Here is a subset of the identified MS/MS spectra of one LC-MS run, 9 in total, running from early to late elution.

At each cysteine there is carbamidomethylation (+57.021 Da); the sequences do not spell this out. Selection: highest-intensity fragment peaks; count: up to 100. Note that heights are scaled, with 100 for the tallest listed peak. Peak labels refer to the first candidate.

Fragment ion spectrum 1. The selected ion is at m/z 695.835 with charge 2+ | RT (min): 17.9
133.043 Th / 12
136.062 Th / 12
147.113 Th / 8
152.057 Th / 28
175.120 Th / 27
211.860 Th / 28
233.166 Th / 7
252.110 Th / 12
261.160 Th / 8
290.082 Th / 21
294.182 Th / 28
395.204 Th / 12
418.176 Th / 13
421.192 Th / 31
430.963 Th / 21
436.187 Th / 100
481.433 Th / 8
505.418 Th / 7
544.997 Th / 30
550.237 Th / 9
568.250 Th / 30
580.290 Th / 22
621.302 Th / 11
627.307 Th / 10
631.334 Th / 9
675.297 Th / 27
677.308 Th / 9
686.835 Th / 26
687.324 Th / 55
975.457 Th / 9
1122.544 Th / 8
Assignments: 175.120: y1 +R | 395.204: y3 +GY | 621.302: y5 +PE | 627.307: y11^2 | 252.110: b2 +HN | 1122.544: y10-NH3 | 686.835: p-H2O^2 | 687.324: p-NH3^2
First choice: HNFGSARPEGYR [highly likely, 90%]

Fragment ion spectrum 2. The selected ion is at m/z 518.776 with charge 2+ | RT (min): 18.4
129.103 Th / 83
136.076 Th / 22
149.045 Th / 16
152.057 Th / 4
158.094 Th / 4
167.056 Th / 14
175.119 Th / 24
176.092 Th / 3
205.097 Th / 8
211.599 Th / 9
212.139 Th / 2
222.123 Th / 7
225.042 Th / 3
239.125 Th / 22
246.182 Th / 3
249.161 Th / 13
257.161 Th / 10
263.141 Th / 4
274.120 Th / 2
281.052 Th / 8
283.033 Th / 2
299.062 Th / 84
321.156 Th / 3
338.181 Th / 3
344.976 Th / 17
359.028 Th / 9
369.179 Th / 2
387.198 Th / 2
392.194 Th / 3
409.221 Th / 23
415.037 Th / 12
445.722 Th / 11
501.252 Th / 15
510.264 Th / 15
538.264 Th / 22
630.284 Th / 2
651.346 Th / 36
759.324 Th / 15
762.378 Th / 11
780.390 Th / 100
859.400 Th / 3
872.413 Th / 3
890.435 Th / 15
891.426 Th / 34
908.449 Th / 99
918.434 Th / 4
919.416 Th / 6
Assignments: 175.119: y1 +R | 338.181: y2 +Y | 409.221: y3 +A | 538.264: y4 +E | 651.346: y5 +L | 780.390: y6 +E | 908.449: y7 +Q | 257.161: b2 +KQ | 158.094: y1-NH3 | 321.156: y2-NH3 | 392.194: y3-NH3 | 762.378: y6-H2O | 890.435: y7-H2O | 891.426: y7-NH3 | 445.722: y7-H2O^2 | 369.179: b3-NH3 | 510.264: p-NH3^2 | 136.076: imm. Y
First choice: KQELEAYR [almost certain, 99%]

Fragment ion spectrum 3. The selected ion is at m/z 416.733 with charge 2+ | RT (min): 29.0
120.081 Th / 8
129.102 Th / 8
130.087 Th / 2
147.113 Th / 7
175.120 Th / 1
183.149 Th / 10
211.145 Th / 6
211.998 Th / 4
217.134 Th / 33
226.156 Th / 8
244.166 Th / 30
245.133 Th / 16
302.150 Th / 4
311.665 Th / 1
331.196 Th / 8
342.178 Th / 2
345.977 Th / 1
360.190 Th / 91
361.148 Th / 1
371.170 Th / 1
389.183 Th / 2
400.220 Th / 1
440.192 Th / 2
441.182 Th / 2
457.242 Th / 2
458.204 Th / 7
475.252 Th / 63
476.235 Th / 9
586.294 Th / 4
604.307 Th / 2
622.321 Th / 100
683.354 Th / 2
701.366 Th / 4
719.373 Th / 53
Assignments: 147.113: y1 +K | 244.166: y2 +P | 331.196: y3 +S | 475.252: y5 +GS | 622.321: y6 +F | 311.665: y6^2 | 719.373: y7 +P | 360.190: y7^2 | 211.145: b2 +IP | 129.102: y1-H2O | 130.087: y1-NH3 | 226.156: y2-H2O | 400.220: y4-H2O | 457.242: y5-H2O | 604.307: y6-H2O | 701.366: y7-H2O | 183.149: a2 | 302.150: int PFG | 389.183: int PFGS | 120.081: imm. F
First choice: IPFGSSPK [almost certain, 99%]

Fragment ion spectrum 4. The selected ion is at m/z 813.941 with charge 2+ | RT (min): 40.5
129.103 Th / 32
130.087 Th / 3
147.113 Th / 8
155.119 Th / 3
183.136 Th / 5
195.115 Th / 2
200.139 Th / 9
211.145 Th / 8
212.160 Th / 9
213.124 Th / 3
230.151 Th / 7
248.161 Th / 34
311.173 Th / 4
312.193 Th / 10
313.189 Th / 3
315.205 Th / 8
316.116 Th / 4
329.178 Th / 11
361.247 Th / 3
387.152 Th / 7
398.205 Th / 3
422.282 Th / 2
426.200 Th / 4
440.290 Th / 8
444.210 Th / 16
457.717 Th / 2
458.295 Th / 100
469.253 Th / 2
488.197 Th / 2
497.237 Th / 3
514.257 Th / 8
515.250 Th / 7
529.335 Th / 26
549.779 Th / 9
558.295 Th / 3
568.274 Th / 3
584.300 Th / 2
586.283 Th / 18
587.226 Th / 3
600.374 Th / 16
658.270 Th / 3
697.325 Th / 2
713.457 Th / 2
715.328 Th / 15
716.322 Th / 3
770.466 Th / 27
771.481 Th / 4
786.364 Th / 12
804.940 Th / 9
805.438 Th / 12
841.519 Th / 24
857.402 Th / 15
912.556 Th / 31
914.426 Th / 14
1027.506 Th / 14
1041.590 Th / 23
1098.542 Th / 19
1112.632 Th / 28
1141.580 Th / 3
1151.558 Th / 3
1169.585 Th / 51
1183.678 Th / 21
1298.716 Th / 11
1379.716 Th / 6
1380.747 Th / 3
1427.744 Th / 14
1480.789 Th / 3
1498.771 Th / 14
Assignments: 147.113: y1 +K | 248.161: y2 +T | 361.247: y3 +L | 458.295: y4 +P | 529.335: y5 +A | 600.374: y6 +A | 713.457: y7 +L | 770.466: y8 +G | 841.519: y9 +A | 912.556: y10 +A | 1041.590: y11 +E | 1112.632: y12 +A | 1183.678: y13 +A | 1298.716: y14 +D | 1427.744: y15 +E | 1498.771: y16 +A | 200.139: b2 +KA | 329.178: b3 +E | 444.210: b4 +D | 515.250: b5 +A | 586.283: b6 +A | 715.328: b7 +E | 786.364: b8 +A | 857.402: b9 +A | 914.426: b10 +G | 457.717: b10^2 | 1027.506: b11 +L | 514.257: b11^2 | 1098.542: b12 +A | 549.779: b12^2 | 1169.585: b13 +A | 1379.716: b15 +PL | 1480.789: b16 +T | 129.103: y1-H2O | 130.087: y1-NH3 | 230.151: y2-H2O | 440.290: y4-H2O | 311.173: b3-H2O | 426.200: b4-H2O | 497.237: b5-H2O | 568.274: b6-H2O | 697.325: b7-H2O | 1151.558: b13-H2O | 1141.580: a13 | 804.940: p-H2O^2 | 805.438: p-NH3^2 | 211.145: int PL | 312.193: int PLT | 313.189: int AAGL | 316.116: int AED | 387.152: int AEDA
First choice: KAEDAAEAAGLAAPLTK [almost certain, 99%]

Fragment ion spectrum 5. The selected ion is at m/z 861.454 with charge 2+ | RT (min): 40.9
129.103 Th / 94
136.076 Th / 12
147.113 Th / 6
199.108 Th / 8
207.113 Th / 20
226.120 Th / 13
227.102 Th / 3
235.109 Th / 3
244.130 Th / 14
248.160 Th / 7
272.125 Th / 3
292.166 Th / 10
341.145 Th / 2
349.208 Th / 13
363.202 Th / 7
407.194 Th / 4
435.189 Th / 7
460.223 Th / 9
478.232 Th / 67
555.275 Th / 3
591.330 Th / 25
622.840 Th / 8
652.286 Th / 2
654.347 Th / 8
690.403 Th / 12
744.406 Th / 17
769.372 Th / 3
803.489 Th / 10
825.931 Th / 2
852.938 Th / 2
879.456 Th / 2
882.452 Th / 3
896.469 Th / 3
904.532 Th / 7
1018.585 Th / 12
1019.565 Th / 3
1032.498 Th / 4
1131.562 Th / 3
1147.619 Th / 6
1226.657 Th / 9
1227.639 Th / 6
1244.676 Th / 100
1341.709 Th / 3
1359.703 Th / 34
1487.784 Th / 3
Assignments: 147.113: y1 +K | 248.160: y2 +T | 349.208: y3 +T | 591.330: y5 +LE | 690.403: y6 +V | 803.489: y7 +L | 904.532: y8 +T | 1018.585: y9 +N | 1147.619: y10 +E | 1359.703: y12 +DP | 1487.784: y13 +K | 744.406: y13^2 | 825.931: y14^2 +Y | 235.109: b2 +AY | 363.202: b3 +K | 478.232: b4 +D | 1032.498: b9 | 1131.562: b10 +V | 1244.676: b11 +L | 622.840: b11^2 | 129.103: y1-H2O | 1341.709: y12-H2O | 460.223: b4-H2O | 1226.657: b11-H2O | 1227.639: b11-NH3 | 207.113: a2 | 852.938: p-NH3^2 | 199.108: int PE-CO | 227.102: int PE | 244.130: int KD | 292.166: int YK | 341.145: int PEN | 407.194: int YKD | 555.275: int PENTL | 654.347: int PENTLV | 136.076: imm. Y
First choice: AYKDPENTLVLETTK [almost certain, 99%]

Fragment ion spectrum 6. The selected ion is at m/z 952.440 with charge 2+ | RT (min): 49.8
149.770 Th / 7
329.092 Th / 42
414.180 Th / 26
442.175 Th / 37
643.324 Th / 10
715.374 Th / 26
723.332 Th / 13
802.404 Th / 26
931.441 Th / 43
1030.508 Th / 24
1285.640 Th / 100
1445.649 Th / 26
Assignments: 715.374: y6 | 802.404: y7 +S | 931.441: y8 +E | 1030.508: y9 +V | 1285.640: y12 +PGT | 643.324: y12^2 | 1445.649: y13 +C | 723.332: y13^2 | 329.092: b3-NH3 | 442.175: b4-NH3
First choice: CNAICPGTVESPSLQDR [highly likely, 90%]

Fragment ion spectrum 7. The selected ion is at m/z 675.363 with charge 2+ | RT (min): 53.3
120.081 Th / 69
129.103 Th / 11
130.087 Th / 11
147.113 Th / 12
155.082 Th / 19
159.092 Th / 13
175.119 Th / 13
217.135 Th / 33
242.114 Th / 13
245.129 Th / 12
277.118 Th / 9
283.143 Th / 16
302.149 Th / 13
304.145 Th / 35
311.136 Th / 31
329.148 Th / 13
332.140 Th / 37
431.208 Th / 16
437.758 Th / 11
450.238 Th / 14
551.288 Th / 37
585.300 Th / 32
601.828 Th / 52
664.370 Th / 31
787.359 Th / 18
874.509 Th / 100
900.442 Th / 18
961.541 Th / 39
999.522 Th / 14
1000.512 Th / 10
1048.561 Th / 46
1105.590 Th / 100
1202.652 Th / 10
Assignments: 147.113: y1 +K | 450.238: y4 +TAM | 551.288: y5 +T | 664.370: y6 +L | 874.509: y8 +PI | 437.758: y8^2 | 961.541: y9 +S | 1105.590: y11 +GS | 1202.652: y12 +P | 601.828: y12^2 | 245.129: b2 +FP | 302.149: b3 +G | 129.103: y1-H2O | 130.087: y1-NH3 | 217.135: a2 | 155.082: int PG | 242.114: int PGS | 329.148: int PGSS | 120.081: imm. F
First choice: FPGSSPILTTAMK [almost certain, 99%]

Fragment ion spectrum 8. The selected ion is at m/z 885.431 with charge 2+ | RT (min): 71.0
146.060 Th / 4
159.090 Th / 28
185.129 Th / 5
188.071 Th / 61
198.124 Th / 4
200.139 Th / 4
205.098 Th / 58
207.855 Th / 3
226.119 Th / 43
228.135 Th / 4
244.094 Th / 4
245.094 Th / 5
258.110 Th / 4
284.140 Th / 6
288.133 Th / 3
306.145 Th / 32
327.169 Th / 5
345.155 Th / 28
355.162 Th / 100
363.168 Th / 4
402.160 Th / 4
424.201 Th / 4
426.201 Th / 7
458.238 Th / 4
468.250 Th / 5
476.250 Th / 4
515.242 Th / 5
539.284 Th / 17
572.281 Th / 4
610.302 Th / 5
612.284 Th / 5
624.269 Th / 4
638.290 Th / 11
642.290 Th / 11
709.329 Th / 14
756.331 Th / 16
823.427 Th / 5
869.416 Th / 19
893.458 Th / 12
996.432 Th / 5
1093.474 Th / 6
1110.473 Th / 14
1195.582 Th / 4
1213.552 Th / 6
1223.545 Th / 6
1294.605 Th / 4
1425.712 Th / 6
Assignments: 205.098: y1 +W | 306.145: y2 +T | 363.168: y3 +G | 476.250: y4 +I | 185.129: b2 +LA | 539.284: b5 +PQE | 893.458: b8 +PWA | 1294.605: b12 | 288.133: y2-H2O | 345.155: y3-H2O | 458.238: y4-H2O | 572.281: y5-H2O | 1213.552: y11-H2O | 355.162: int PQE | 402.160: int SAEN | 426.201: int APQE | 638.290: int PQEPW | 642.290: int PWASAE | 709.329: int PQEPWA | 159.090: imm. W
First choice: LAPQEPWASAENIGTW [highly likely, 90%]

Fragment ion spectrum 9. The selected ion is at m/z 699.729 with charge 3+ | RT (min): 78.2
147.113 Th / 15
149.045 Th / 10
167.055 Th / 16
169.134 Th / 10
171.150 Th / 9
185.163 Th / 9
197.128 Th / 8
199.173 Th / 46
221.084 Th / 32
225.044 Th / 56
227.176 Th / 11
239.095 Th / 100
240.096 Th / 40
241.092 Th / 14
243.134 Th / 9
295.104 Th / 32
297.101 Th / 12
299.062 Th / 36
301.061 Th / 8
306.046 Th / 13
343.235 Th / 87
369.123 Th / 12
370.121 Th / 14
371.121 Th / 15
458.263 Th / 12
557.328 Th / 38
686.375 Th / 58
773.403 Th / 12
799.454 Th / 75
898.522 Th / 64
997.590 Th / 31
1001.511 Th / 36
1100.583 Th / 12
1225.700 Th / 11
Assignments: 147.113: y1 +K | 343.235: y3 +PV | 458.263: y4 +D | 557.328: y5 +V | 686.375: y6 +E | 799.454: y7 +L | 898.522: y8 +V | 997.590: y9 +V | 1225.700: y11 +EV | 227.176: b2 +IL | 773.403: b7 | 1001.511: b9 +VE | 1100.583: b10 +V | 169.134: int PV-CO | 197.128: int PV | 243.134: int LE
First choice: ILSTTQEVEVVVLEVDPVK [almost certain, 99%]

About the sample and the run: The analysed material came from Brucella abortus. Conditions of this sample: strain: 104-M; material: cells. The protein sample was treated with trypsin for digestion. Instrument: Q Exactive.